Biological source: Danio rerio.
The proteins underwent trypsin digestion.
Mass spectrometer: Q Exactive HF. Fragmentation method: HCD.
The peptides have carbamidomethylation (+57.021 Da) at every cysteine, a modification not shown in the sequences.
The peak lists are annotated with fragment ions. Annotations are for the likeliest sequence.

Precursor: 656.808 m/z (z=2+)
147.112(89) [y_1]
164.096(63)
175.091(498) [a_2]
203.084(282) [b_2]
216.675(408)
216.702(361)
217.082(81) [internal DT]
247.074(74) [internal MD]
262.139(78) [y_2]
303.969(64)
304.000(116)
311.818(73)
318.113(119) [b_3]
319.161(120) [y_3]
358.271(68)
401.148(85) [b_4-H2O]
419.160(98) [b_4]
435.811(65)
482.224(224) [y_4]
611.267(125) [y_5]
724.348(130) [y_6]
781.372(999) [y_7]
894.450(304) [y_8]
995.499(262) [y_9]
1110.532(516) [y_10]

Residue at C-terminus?
Lysine, symbol K.

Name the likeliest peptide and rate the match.
- AMDTLGLEYGDK, very high